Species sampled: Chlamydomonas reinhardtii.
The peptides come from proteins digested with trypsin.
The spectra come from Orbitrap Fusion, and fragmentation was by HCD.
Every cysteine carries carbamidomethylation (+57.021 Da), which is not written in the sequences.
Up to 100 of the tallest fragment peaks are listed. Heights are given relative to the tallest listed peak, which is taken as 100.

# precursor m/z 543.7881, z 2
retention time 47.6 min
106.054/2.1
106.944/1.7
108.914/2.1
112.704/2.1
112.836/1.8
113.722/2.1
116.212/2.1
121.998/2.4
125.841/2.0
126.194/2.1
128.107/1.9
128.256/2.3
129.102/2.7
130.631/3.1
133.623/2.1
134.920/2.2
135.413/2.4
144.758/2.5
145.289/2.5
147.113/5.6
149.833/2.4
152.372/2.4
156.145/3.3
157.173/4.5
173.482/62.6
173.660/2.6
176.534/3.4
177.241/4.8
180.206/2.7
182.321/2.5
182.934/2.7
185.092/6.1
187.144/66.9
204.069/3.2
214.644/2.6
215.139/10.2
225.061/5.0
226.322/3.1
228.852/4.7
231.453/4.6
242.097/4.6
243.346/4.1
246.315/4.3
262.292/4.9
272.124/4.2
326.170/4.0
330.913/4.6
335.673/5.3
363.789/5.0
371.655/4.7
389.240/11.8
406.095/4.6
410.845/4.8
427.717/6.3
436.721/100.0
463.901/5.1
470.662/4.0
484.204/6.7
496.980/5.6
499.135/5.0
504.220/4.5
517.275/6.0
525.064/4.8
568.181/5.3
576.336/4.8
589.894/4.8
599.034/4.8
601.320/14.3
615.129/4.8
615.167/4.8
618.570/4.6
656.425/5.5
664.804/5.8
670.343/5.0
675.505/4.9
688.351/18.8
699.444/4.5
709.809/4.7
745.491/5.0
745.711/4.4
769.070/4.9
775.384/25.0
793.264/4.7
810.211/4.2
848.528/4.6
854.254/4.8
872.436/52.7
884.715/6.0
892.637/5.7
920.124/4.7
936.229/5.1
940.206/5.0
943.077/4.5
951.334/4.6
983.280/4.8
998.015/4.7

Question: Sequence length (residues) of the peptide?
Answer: Length: 10 residues.

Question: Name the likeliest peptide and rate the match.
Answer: TIPSSPDLEK (0.99)

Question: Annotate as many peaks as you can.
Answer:
y1-H2O	129.102
y1	147.113
int PS	185.092
a2	187.144
b2	215.139
int PSS	272.124
int PDL	326.170
y6-H2O²⁺	335.673
y3	389.240
y8-H2O²⁺	427.717
y8²⁺	436.721
int PSSPD	484.204
y5	601.320
y6-H2O	670.343
y6	688.351
y7	775.384
y8	872.436

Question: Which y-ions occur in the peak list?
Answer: y1, y3, y5, y6, y7 and y8.